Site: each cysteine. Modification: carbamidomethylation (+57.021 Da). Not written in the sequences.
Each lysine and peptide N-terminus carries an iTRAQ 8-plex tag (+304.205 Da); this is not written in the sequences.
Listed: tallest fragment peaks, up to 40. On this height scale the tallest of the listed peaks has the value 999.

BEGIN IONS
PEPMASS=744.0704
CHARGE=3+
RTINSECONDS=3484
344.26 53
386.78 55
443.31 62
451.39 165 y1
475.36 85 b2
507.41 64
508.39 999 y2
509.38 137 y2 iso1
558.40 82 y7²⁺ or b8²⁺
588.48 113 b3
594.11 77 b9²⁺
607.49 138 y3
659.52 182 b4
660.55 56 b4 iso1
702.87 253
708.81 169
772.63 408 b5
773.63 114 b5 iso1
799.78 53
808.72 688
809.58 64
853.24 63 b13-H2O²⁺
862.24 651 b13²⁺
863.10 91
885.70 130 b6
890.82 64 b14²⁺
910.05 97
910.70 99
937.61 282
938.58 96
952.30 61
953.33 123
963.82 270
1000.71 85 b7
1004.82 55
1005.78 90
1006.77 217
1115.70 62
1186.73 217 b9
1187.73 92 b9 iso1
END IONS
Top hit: GIIAILDDACM[+31.9898]NVGK
Confidence: probable, 90%
Mods: dioxidation on M11
Monoisotopic mass: 2229.1958 Da
Precursor mass error: -2.9 ppm
Matched intensity: 56%
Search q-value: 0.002
Protein match: Unconventional myosin-Id (Myo1d, Q63357)
Neutral mass: 2229.189 Da

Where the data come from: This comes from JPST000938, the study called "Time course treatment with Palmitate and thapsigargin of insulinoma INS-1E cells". Sampled organism(s): Rattus rattus. Sample conditions: material: INS-1E insulinoma cells; strain: INS-1E. Enzyme used for proteolysis: trypsin. The peptide ions were fragmented by CID; the mass spectrometer was LTQ Orbitrap Velos. Fragments were measured at unit resolution, so match them within 0.5 m/z.